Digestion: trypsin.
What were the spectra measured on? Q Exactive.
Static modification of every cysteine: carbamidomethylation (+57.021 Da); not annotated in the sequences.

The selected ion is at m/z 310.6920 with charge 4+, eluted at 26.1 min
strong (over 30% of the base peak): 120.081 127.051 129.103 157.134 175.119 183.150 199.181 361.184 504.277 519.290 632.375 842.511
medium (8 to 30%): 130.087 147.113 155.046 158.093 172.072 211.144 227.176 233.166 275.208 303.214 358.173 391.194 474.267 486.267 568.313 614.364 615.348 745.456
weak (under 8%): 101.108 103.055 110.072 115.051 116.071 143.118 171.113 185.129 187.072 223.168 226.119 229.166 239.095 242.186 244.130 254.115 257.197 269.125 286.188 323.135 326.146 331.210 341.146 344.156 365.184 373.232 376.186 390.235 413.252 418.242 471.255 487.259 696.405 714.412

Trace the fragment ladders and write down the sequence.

Precursor m/z 310.6920, charge 4+, neutral mass 1238.739 Da.

Stepping through the y ions from the C-terminus, beginning from water plus a proton (19.018):
y1 147.113: +128.095 = K
y2 275.208: +128.095 = K
y3 390.235: +115.027 = D
y4 504.277: +114.042 = N
y5 632.375: +128.098 = K
y6 745.456: +113.081 = L/I
y7 842.511: +97.055 = P
Mass difference, last y ion to MH+: 397.24 = an unread stretch

The steps fix <397.24>PLKNDKK, where a mass stands for residues that they leave open. Read L as L or I.

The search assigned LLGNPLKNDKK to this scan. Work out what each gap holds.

- LLGN: calculated 397.233, observed 397.24
The whole peptide comes to 1238.735 Da, against 1238.739 measured.

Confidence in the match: confident
Annotated peaks:
Imm-K 101.108
y1-H2O 129.103
y1-NH3 130.087
y1 147.113
a2 199.181
b2 227.176
y4-NH3^2 244.130
y2-H2O 257.197
GNP internal 269.125
y2 275.208
KND internal 358.173
y6^2 373.232
y3 390.235
LKND internal 471.255
b9-H2O^2 474.267
y4-H2O 486.267
y4 504.277
PLKND internal 568.313
y5-H2O 614.364
y5-NH3 615.348
y5 632.375
PLKNDK internal 696.405
y6 745.456
y7 842.511